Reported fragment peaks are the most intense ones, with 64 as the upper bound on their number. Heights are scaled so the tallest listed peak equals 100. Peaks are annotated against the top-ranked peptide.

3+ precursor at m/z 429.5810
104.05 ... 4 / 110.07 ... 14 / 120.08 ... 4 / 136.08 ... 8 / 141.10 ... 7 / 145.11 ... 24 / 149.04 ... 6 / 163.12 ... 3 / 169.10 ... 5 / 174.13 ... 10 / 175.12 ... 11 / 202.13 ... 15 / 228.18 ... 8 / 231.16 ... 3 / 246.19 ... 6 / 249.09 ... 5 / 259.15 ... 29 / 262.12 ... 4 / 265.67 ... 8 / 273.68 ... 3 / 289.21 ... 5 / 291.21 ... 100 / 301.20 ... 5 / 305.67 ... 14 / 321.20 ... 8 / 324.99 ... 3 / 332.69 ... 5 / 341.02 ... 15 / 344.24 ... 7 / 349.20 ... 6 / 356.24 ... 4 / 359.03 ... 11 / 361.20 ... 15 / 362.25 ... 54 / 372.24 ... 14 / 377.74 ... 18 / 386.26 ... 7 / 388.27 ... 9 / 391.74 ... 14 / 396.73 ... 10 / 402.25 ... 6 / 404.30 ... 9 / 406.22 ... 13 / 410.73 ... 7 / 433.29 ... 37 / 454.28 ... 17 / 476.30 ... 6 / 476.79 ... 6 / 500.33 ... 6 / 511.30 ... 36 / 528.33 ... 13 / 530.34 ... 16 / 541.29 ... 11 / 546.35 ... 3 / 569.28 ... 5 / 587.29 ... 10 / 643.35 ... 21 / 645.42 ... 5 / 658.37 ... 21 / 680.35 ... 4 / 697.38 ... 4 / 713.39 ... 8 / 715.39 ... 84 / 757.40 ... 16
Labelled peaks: 291.21: y1 | 362.25: y2 | 433.29: y3 | 530.34: y4 | 265.67: y4^2+ | 259.15: b1 | 372.24: b2 | 528.33: b4 | 643.35: b5 | 757.40: b6 | 511.30: b4-NH3 | 231.16: a1 | 344.24: a2 | 500.33: a4 | 141.10: int(PA-CO) | 169.10: int(PA) | 145.11: tag ion
Best match: (+144.10)-NIGVDNPAAK(+144.10), probability 99%
Backbone bonds with an ion: 8 of 9
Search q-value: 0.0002
Protein's organism: Mus musculus
Neutral mass: 1285.721 Da
Order taken from the database: G3-V4

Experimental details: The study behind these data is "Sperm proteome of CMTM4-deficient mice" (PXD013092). Sampled organism(s): Mus musculus. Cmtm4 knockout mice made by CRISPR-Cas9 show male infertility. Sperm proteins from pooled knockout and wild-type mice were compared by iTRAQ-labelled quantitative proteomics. Recorded for this sample: material: sperm; itraq mix: Cmtm4 knockout and wild type. Digestion: trypsin. For these measurements the instrument was Q Exactive.